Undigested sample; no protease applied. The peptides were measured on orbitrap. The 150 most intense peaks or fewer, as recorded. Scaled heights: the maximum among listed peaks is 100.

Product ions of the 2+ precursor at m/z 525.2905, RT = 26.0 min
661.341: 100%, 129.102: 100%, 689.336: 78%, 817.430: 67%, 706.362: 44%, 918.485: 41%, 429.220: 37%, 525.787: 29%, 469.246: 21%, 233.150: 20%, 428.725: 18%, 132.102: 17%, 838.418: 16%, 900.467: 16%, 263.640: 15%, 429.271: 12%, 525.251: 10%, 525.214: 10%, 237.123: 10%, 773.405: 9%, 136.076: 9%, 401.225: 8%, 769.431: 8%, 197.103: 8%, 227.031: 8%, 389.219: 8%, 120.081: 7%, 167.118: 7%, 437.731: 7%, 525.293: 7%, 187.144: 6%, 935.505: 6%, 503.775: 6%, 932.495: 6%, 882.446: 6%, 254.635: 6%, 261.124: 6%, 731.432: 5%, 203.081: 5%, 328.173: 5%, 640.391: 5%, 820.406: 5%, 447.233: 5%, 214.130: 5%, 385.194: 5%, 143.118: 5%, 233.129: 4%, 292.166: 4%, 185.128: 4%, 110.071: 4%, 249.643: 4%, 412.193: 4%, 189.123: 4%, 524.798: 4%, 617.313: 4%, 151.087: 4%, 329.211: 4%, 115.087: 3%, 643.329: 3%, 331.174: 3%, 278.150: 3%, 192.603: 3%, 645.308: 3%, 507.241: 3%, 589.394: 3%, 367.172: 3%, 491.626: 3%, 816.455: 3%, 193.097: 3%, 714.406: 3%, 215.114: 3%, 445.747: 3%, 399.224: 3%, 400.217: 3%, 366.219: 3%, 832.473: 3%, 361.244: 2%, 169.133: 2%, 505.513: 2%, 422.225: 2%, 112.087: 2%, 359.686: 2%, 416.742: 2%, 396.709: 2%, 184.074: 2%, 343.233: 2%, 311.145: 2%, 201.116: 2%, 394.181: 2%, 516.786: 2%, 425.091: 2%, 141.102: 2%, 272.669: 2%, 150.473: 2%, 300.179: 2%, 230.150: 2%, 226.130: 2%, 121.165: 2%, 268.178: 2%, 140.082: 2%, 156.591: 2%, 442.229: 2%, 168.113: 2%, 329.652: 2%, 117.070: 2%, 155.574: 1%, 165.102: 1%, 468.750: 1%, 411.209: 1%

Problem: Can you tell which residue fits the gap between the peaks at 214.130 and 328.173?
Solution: They sit 114.043 apart, and that matches asparagine (N) (residue mass 114.043).

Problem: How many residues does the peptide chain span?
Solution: It has 9 residues.

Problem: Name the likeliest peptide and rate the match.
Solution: GRNTPYKTL (99%)

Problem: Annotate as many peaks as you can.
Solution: 132.102 (y1) | 233.150 (y2) | 361.244 (y3) | 214.130 (b2) | 328.173 (b3) | 429.220 (b4) | 215.114 (b4++) | 263.640 (b5++) | 689.336 (b6) | 817.430 (b7) | 918.485 (b8) | 343.233 (y3-H2O) | 197.103 (b2-NH3) | 311.145 (b3-NH3) | 411.209 (b4-H2O) | 412.193 (b4-NH3) | 254.635 (b5-H2O++) | 400.217 (b7-H2O++) | 900.467 (b8-H2O) | 300.179 (a3) | 401.225 (a4) | 661.341 (a6) | 525.293 (p++) | 389.219 (int(PYK)) | 112.087 (Imm-R-NH3) | 136.076 (Imm-Y)

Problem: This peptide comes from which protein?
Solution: Abl interactor 1 (ABI1, Q8IZP0), residues 193 to 201.

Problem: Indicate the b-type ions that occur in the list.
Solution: b2, b3, b4, b5, b6, b7 and b8.

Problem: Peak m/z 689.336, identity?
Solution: m/z 689.336 is assigned as b6, that is, the first 6 residues (GRNTPY), charge 1+.

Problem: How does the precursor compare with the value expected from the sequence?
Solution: theoretical_mz=525.2905; error=-0.1 ppm.